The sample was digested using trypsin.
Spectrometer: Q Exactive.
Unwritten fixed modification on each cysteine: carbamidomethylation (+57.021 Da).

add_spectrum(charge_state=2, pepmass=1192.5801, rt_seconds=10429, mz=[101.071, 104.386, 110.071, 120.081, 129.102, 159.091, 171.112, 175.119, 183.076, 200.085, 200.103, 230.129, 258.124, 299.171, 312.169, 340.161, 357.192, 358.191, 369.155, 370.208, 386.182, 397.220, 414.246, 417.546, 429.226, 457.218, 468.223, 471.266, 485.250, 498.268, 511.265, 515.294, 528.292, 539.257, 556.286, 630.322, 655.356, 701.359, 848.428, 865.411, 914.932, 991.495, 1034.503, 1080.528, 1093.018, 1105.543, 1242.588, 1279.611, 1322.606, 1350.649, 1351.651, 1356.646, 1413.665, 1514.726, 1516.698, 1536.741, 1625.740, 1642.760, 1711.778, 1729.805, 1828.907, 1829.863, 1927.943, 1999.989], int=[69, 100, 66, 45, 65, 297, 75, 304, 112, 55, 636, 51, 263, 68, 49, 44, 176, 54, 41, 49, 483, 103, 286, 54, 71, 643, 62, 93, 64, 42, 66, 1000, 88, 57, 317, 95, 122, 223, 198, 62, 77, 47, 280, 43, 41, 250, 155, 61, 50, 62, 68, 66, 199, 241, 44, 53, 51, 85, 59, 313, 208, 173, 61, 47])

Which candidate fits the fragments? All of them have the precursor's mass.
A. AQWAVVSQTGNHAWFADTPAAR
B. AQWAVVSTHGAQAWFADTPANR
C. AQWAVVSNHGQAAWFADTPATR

(A)

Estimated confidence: 0.99
Peak assignments:
101.071	immonium Q
110.071	immonium H
120.081	immonium F
159.091	immonium W
171.112	internal AV
175.119	y1
183.076	b2-NH3
200.103	b2
230.129	internal WA-CO
258.124	internal WA
357.192	internal WAV
358.191	a3
369.155	b3-NH3
386.182	b3
397.220	y4-NH3
414.246	y4
429.226	a4
457.218	b4
485.250	internal QWAV
498.268	y5-NH3
515.294	y5
528.292	a5
539.257	b5-NH3
556.286	b5
630.322	y6
655.356	b6
701.359	y7
848.428	y8
865.411	y16²⁺
914.932	y17²⁺
991.495	y19-NH3²⁺
1034.503	y9
1093.018	y20²⁺
1105.543	y10
1242.588	y11
1279.611	b12
1350.649	b13
1351.651	b13 M+1
1356.646	y12
1413.665	y13
1514.726	y14
1536.741	b14
1625.740	y15-NH3
1642.760	y15
1711.778	y16-H2O
1729.805	y16
1927.943	y18